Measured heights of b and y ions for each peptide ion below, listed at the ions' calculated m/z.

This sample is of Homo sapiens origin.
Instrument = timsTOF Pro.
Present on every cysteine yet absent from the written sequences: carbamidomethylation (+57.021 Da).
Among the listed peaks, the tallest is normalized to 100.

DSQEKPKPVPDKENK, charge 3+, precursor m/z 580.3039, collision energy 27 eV
460.167 59 "b4"
463.751 100 "y8++"
527.798 98 "y9++"
611.309 83 "b11++"
640.372 85 "y11++"
685.315 81 "b6"
730.373 21 "y6"
768.923 68 "y13++"
813.410 79 "b7"
926.494 68 "y8"
1009.531 33 "b9"
1151.642 51 "y10"

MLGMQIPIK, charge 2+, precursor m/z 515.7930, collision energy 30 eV
245.132 58 "b2"
260.197 49 "y2"
302.153 37 "b3"
357.250 54 "y3"
470.334 27 "y4"
598.392 44 "y5"
674.336 69 "b6"
729.433 70 "y6"
771.389 56 "b7"
786.454 100 "y7"
884.473 45 "b8"
899.538 91 "y8"

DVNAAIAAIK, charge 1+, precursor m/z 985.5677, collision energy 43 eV
329.146 61 "b3"
471.220 52 "b5"
515.355 39 "y5"
586.392 73 "y6"
655.341 100 "b7"
726.378 73 "b8"
839.462 63 "b9"
870.541 55 "y9"

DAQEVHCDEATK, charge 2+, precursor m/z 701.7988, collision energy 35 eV
315.130 29 "b3"
319.198 39 "y3"
444.173 100 "b4"
448.240 48 "y4"
563.267 39 "y5"
680.300 6 "b6"
723.298 54 "y6"
840.331 25 "b7"
860.357 93 "y7"
955.357 28 "b8"
959.425 47 "y8"
1084.400 25 "b9"
1088.468 38 "y9"
1155.437 29 "b10"
1216.526 36 "y10"
1256.485 26 "b11"

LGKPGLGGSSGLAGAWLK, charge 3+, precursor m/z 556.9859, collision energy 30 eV
446.276 33 "y3"
517.313 34 "y4"
574.335 70 "y5"
623.388 30 "b7"
645.372 61 "y6"
680.409 43 "b8"
685.875 100 "y15++"
758.456 19 "y7"
767.441 36 "b9"
815.477 32 "y8"
902.509 46 "y9"
911.495 17 "b11"
1046.563 17 "y11"
1095.616 31 "b13"
1103.584 37 "y12"

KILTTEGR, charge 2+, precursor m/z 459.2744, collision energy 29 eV
232.140 21 "y2"
361.183 17 "y3"
462.231 7 "y4"
563.278 19 "y5"
676.362 100 "y6"
686.408 10 "b6"
789.446 29 "y7"

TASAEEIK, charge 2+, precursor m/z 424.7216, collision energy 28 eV
260.124 60 "b3"
518.282 90 "y4"
589.319 54 "y5"
676.351 100 "y6"
747.388 49 "y7"

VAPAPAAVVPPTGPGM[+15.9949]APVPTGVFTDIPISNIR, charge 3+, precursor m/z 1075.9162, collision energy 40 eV
339.203 74 "b4"
489.278 56 "y4"
507.293 98 "b6"
677.398 63 "b8"
699.415 55 "y6"
765.420 97 "y14++"
776.466 45 "b9"
863.480 85 "y16++"
1028.573 46 "y9"
1049.554 72 "y20++"
1175.642 27 "y10"
1225.641 100 "y24++"
1274.710 47 "y11"
1500.788 60 "b17"
1529.832 61 "y14"

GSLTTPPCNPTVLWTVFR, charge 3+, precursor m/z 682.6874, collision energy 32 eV
359.193 35 "b4"
522.303 60 "y4"
708.383 30 "y5"
793.911 45 "y13++"
821.467 77 "y6"
844.435 58 "y14++"
920.535 61 "y7"
928.419 100 "b9"
1118.636 39 "y9"